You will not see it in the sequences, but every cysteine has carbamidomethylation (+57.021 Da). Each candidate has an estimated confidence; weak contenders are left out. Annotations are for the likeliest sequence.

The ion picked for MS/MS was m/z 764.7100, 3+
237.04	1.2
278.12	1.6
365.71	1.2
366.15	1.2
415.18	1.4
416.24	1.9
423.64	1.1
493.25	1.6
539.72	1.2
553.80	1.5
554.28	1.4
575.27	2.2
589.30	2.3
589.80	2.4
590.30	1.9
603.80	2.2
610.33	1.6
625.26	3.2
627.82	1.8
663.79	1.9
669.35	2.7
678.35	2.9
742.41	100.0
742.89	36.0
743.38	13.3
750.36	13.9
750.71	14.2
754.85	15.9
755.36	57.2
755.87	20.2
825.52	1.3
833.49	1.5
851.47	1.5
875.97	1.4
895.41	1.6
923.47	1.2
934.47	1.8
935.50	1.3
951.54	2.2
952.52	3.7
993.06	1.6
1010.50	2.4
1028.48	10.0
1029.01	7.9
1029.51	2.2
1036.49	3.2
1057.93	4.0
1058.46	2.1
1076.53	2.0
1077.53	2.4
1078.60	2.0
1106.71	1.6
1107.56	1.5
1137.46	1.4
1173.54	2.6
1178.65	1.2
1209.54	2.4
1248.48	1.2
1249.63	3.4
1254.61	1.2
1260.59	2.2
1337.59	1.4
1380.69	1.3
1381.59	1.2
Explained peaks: 603.80 y11(2+); 1028.48 y20(2+); 742.41 y6-17; 625.26 b6-18
Best match: VHAM(ox)TSLSGSVMTGTGMDRLPK
Match confidence: 55%
Alternative assignments: something else (confidence 45%)
Measured neutral mass: 2291.108 Da

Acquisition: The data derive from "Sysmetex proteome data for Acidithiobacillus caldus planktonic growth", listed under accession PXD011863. In terms of species, the sample is from Acidithiobacillus caldus. Sample conditions: material: planktonic cells. The enzyme used for digestion was trypsin. The measurements were made on LTQ Orbitrap Elite. Fragment masses are of low resolution, good to about 0.5 m/z.